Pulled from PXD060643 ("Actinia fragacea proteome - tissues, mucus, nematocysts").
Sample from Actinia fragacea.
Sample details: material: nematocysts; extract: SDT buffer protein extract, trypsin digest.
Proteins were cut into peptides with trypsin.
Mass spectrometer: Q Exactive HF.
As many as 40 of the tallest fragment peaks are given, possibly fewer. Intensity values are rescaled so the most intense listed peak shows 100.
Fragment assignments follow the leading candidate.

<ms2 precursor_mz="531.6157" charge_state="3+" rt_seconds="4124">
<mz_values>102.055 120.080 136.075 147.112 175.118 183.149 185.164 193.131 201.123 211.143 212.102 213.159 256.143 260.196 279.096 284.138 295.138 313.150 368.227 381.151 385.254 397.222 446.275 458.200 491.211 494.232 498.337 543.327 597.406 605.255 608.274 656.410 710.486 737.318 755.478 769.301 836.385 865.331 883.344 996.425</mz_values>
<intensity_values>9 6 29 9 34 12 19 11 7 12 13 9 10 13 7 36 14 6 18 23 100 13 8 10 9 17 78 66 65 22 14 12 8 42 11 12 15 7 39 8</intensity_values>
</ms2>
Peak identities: {"immonium E": 102.055, "immonium Y": 136.075, "y1": 175.118, "int(LP-28)": 183.149, "int(IV-28)": 185.164, "y3^2+": 193.131, "int(LP)": 211.143, "b2": 212.102, "int(IV)": 213.159, "int(YD)": 279.096, "b3-18": 295.138, "b3": 313.150, "y3-17": 368.227, "y3": 385.254, "b4-18": 458.200, "int(PTYE)": 491.211, "y4": 498.337, "y5": 597.406, "b5": 605.255, "y6": 710.486, "int(PTYEYD)": 769.301, "b7-18": 865.331, "b7": 883.344, "b8": 996.425}
Best hit: NPTYEYDIVLPIR, 98%
Explained intensity: 65%
Bonds covered: 8 of 12
Protein: Uncharacterized protein LOC116297518 (LOC116297518, A0A6P8I943)
Protein positions: 136-148
Stretches of unproven order: N1-P2, Y4-E5, Y6-D7, P11-I12